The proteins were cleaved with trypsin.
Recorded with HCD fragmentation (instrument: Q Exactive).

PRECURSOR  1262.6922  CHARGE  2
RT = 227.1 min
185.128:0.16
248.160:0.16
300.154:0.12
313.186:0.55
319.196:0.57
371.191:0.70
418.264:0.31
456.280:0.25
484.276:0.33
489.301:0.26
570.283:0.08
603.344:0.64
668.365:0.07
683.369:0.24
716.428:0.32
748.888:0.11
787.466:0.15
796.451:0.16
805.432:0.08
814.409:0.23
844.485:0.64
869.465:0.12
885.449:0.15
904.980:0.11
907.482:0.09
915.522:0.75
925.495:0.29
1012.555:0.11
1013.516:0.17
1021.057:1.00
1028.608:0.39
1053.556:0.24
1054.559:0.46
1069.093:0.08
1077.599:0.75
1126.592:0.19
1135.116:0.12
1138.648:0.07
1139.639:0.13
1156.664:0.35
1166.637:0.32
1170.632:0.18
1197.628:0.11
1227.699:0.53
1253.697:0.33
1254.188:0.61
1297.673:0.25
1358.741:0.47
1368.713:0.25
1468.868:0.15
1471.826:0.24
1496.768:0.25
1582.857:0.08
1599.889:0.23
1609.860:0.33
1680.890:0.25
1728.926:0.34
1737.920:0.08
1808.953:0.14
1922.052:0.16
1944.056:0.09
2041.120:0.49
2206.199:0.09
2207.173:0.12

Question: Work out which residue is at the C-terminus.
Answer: K (lysine).

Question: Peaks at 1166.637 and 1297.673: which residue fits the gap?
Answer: gap=131.036; residue=methionine (M); residue mass=131.040

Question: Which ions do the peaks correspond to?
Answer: y2 +TK at 248.160, y3 +A at 319.196, y4 +V at 418.264, y5 +A at 489.301, y6 +N at 603.344, y7 +I at 716.428, y8 +A at 787.466, y9 +G at 844.485, y10 +A at 915.522, y11 +I at 1028.608, y12 +Q at 1156.664, y13 +A at 1227.699, y14 +M at 1358.741, y15 +L at 1471.826, y16 +Q at 1599.889, y17 +E at 1728.926, y19 +SK at 1944.056, y20 +P at 2041.120, y20^2+ at 1021.057, y21^2+ +L at 1077.599, y22^2+ +D at 1135.116, y23^2+ +A at 1170.632, b2 +AI at 185.128, b4 +AD at 371.191, b5 +L at 484.276, b7 +PS at 668.365, b8 +K at 796.451, b9 +E at 925.495, b10 +Q at 1053.556, b11 +L at 1166.637, b12 +M at 1297.673, b13 +A at 1368.713, b14 +Q at 1496.768, b14^2+ at 748.888, b15 +I at 1609.860, b15^2+ at 805.432, b16 +A at 1680.890, b17 +G at 1737.920, b17^2+ at 869.465, b18 +A at 1808.953, b18^2+ at 904.980, b19 +I at 1922.052, b22 +NAV at 2206.199, y12-H2O at 1138.648, y12-NH3 at 1139.639, y16-NH3 at 1582.857, y21-NH3^2+ at 1069.093, y22-NH3^2+ at 1126.592, b9-H2O at 907.482, a5 at 456.280, parent-H2O^2+ at 1253.697, parent-NH3^2+ at 1254.188, int IAD at 300.154, int PSK at 313.186, int PSKEQ at 570.283, int PSKEQL at 683.369

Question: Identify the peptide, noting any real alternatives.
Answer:
1. AIADLPSKEQLMAQIAGAINAVATK (0.99)

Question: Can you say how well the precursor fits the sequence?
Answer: m/z (calc) = 1262.6938; error = -1.3 ppm.